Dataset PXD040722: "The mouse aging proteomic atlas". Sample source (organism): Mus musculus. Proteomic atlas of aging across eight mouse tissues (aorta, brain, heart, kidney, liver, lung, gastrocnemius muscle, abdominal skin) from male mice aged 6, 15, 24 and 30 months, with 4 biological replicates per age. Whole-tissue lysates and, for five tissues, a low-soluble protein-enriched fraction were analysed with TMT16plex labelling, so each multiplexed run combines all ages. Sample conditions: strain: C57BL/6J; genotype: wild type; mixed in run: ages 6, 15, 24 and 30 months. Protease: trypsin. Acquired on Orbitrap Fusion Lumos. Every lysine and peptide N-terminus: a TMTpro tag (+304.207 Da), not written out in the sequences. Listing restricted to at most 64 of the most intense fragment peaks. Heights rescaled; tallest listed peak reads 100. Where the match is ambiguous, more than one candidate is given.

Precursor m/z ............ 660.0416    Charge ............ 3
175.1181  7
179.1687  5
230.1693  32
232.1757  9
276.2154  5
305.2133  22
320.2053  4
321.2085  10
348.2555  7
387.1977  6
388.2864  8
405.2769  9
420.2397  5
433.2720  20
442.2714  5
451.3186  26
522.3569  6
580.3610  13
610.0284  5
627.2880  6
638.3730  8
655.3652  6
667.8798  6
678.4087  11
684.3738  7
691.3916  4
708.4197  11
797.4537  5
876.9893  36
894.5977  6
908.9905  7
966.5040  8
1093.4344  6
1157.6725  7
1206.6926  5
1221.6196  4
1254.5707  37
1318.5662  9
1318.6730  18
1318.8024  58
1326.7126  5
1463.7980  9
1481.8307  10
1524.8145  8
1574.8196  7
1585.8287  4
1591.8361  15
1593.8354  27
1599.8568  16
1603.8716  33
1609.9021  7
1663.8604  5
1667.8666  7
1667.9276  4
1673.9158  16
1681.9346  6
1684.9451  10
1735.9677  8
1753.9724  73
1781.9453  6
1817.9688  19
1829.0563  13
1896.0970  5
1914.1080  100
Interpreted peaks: 305.2133 [intact tag]; 405.2769 [a1]; 433.2720 [b1]; 451.3186 [y1]; 580.3610 [y2]; 691.3916 [y3-NH3]; 708.4197 [y3]; 966.5040 [y5]; 1206.6926 [b5-CH4SO]; 1463.7980 [b7-CH4SO]
Possible identities:
1) QM(+15.99)KEEQEK [0.90]
Mods: oxidation on M2
Monoisotopic mass: 1977.1023 Da
Error: +0.4 ppm
Precursor neutral mass: 1977.103 Da
Stretches of unproven order: M2-K3